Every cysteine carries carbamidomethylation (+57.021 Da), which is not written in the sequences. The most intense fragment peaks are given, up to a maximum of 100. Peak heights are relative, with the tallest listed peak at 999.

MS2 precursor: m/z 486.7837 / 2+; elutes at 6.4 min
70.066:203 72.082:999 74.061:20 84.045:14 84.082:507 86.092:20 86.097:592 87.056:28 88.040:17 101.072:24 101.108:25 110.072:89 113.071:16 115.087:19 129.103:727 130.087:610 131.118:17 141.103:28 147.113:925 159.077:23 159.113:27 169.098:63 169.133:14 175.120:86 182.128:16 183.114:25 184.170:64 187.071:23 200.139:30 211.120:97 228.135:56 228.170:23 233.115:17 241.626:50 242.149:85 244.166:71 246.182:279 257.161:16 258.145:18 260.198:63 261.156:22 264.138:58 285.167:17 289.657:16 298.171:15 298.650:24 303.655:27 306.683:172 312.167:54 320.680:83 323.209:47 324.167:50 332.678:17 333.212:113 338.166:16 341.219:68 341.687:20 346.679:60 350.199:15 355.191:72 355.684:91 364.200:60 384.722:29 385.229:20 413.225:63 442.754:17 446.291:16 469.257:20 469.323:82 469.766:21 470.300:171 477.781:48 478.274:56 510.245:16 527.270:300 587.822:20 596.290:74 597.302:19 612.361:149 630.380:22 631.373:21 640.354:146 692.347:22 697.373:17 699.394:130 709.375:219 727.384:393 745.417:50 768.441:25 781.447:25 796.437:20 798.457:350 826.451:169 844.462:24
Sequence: ARGQNLSVK
How sure: near certain, 99%
Could also be: none close
PTMs: none | Formula: C40H73N15O13 | Calculated monoisotopic mass: 971.5512 Da | Explained intensity: 77% | Bonds covered: 7 of 8 | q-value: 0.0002 | Taxon: Mus musculus | Measured neutral mass: 971.553 Da | Residues whose order the peaks leave open: A1-R2
Matched peaks: 72.082 is immonium V, 84.045 is immonium Q-NH3, 84.082 is immonium K-NH3, 86.097 is immonium L/I, 87.056 is immonium N, 101.072 is immonium Q, 101.108 is immonium K, 129.103 is y1-H2O, 130.087 is y1-NH3, 147.113 is y1, 200.139 is internal NL-CO, 211.120 is b2-NH3, 228.135 is internal NL, 228.170 is y2-H2O, 246.182 is y2, 264.138 is b5++, 285.167 is b3, 312.167 is b6-NH3++, 320.680 is b6++, 333.212 is y3, 355.191 is b7-H2O++, 355.684 is b7-NH3++, 364.200 is b7++, 385.229 is a4, 413.225 is b4, 442.754 is y8-NH3++, 477.781 is p-H2O++, 478.274 is p-NH3++, 510.245 is b5-NH3, 527.270 is b5, 612.361 is a6, 640.354 is b6, 699.394 is a7, 709.375 is b7-H2O, 727.384 is b7, 745.417 is y7, 798.457 is a8, 826.451 is b8

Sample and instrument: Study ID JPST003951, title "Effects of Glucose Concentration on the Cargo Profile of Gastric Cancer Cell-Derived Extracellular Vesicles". The biological source of the sample is Mus musculus. Sample details: strain: GAN-KP gastric cancer cells; material: extracellular vesicles from conditioned medium. Digestion was done with trypsin. For these measurements the instrument was Q Exactive.